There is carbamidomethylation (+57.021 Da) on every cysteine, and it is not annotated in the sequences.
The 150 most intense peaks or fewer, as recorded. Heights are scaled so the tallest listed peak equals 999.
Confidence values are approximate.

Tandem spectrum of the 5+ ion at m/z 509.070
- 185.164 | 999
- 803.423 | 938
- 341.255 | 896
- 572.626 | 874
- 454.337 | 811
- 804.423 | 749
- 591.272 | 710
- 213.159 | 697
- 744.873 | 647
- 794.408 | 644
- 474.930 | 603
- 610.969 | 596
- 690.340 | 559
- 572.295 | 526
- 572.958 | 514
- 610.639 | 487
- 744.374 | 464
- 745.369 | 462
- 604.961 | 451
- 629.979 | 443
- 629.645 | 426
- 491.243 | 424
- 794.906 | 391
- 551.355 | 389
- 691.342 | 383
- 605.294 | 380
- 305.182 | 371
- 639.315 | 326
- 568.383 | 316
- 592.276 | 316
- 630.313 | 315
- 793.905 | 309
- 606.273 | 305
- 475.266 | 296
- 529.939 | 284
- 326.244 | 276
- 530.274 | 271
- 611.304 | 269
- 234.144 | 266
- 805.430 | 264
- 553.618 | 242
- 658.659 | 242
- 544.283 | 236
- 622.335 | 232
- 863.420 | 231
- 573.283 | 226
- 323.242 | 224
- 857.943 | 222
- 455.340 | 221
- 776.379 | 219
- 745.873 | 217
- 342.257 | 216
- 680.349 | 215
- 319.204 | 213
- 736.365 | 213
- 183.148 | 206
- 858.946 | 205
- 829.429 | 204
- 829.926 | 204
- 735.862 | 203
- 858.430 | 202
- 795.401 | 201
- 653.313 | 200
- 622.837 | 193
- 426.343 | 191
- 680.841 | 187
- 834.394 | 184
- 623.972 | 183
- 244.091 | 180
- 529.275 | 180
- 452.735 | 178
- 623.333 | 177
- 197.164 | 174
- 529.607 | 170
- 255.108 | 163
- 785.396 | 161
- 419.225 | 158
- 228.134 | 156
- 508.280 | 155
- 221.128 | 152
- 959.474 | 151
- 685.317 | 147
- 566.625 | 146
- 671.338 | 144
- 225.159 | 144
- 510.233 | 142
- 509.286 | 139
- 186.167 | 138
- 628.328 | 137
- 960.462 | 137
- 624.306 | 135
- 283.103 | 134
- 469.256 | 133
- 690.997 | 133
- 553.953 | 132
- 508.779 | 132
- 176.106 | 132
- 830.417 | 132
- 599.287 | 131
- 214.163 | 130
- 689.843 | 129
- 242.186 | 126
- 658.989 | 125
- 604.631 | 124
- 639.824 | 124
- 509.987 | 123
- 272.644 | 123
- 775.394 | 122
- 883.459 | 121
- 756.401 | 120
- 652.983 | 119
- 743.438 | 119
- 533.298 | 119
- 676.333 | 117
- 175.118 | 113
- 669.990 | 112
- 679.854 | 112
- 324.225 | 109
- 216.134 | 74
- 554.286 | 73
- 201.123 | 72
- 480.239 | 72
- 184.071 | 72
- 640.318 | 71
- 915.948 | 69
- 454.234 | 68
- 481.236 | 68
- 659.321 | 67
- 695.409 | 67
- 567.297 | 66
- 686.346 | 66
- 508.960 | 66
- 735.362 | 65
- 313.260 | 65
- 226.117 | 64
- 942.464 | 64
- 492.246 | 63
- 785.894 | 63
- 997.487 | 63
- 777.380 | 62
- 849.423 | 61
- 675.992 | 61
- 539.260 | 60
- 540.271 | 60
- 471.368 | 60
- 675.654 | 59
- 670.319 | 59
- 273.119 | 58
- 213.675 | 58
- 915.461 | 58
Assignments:
234.14,y2 +SK
305.18,y3 +A
491.24,y5 +GE
606.27,y6 +N(+0.98)
776.38,y8 +GL
863.42,y9 +S
960.46,y10 +P
680.35,y13^2 +DRK
744.87,y14^2 +E
794.41,y15^2 +V
529.94,y15^3
553.62,y16^3 +A
858.43,y17^2 +G
572.63,y17^3
915.46,y18^2 +N
610.64,y18^3
629.65,y19^3 +G
658.66,y20^3 +S
242.19,b2 +KL
341.26,b3 +V
454.34,b4 +I
568.38,b5 +N
216.13,y2-18
942.46,y10-18
671.34,y13-18^2
735.86,y14-18^2
736.37,y14-17^2
785.40,y15-18^2
849.42,y17-18^2
225.16,b2-17
323.24,b3-18
324.23,b3-17
551.36,b5-17
319.20,b6-18^2
695.41,b7-17
469.26,b10-17^2
313.26,a3
426.34,a4
185.16,internal-LV-28
213.16,internal-LV
228.13,internal-IN
326.24,internal-LVI
529.28,internal-EDRK
186.17,internal-LV-28+i
214.16,internal-LV+i
342.26,b3+i
455.34,b4+i
492.25,y5+i
530.27,y15^3+i
553.95,y16^3+i
554.29,y16^3+2i
572.96,y17^3+i
610.97,y18^3+i
611.30,y18^3+2i
629.98,y19^3+i
630.31,y19^3+2i
658.99,y20^3+i
659.32,y20^3+2i
745.37,y14^2+i
745.87,y14^2+2i
777.38,y8+i
785.89,y15-18^2+i
794.91,y15^2+i
795.40,y15^2+2i
Assignment: KLVINSGNGAVEDRKPSGLN(+0.98)GEASK - very likely, 95%
Mods: deamidation on N20
Calculated mass: 2540.3194 Da
Bonds covered: 18 of 24
From protein: CD44 antigen (CD44, P16070)
Protein positions: 681-705
Organism: Homo sapiens

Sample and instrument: In terms of species, the sample is from Homo sapiens. Conditions of this sample: material: extracellular vesicles from monocyte-derived macrophages. For digestion, trypsin was used. Peptide fragmentation: HCD.